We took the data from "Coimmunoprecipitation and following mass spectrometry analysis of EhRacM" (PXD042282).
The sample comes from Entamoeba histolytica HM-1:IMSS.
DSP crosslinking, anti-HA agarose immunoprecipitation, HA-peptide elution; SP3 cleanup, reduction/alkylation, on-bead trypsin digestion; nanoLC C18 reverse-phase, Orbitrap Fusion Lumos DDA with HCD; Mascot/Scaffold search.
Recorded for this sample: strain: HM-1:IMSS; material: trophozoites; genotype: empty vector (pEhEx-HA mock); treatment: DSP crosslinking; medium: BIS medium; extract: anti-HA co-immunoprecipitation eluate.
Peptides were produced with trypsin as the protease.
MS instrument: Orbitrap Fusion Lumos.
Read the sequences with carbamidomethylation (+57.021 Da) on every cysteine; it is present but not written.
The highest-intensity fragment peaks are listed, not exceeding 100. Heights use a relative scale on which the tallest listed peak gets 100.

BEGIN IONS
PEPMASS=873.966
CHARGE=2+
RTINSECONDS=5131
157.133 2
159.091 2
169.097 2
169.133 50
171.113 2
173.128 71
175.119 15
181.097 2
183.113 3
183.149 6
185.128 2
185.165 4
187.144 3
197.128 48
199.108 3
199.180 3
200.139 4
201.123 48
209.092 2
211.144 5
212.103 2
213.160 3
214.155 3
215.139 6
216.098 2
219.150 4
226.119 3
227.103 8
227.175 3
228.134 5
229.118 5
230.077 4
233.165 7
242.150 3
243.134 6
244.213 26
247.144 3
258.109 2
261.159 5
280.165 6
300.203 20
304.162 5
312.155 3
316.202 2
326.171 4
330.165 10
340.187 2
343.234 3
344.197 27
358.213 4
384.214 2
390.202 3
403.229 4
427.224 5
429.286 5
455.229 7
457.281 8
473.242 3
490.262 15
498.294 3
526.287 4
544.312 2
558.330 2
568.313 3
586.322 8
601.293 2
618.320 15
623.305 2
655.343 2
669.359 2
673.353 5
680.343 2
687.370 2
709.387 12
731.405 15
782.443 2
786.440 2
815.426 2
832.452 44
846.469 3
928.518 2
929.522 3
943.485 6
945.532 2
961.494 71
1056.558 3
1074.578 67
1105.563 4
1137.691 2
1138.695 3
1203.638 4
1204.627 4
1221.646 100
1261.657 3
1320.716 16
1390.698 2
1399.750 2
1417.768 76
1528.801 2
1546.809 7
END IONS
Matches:
#1 SLEPVFLETLQSVER [almost certain]
Modified residues: none | Molecular formula: C78H127N19O26 | Monoisotopic mass: 1745.9200 Da | Matched intensity: 83% | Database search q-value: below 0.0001 | Source protein: COP9 signalosome complex subunit 3, putative (EHI_103560, C4LVK0) | Observed mass: 1745.917 Da | Order not shown by the fragments: S1-L2
Labelled peaks: 169.133 (internal-PV-CO), 173.128 (a2+), 175.119 (y1+), 183.113 (b2-H2O+), 187.144 (internal-TL-CO), 197.128 (internal-PV), 199.108 (internal-EP-CO), 201.123 (b2+), 209.092 (internal-EP-H2O), 214.155 (internal-LQ-CO), 215.139 (internal-TL), 216.098 (internal-QS), 219.150 (internal-VF-CO), 227.103 (internal-EP), 229.118 (internal-VE), 233.165 (internal-FL-CO), 242.150 (internal-LQ), 243.134 (internal-LE), 247.144 (internal-VF), 261.159 (internal-FL), 304.162 (y2+), 312.155 (b3-H2O+), 326.171 (internal-EPV), 330.165 (b3+), 340.187 (internal-LEP), 344.197 (internal-PVF), 390.202 (internal-FLE), 403.229 (y3+), 457.281 (internal-PVFL), 473.242 (internal-EPVF), 490.262 (y4+), 498.294 (a5+), 526.287 (b5+), 586.322 (internal-PVFLE), 601.293 (y5-NH3+), 618.320 (y5+), 655.343 (b6-H2O+), 673.353 (b6+), 687.370 (internal-PVFLET), 709.387 (y12++), 731.405 (y6+), 786.440 (b7+), 815.426 (y7-NH3+), 832.452 (y7+), 943.485 (y8-H2O+), 961.494 (y8+), 1056.558 (y9-H2O+), 1074.578 (y9+), 1203.638 (y10-H2O+), 1204.627 (y10-NH3+), 1221.646 (y10+), 1320.716 (y11+), 1399.750 (y12-H2O+), 1417.768 (y12+), 1528.801 (y13-H2O+), 1546.809 (y13+)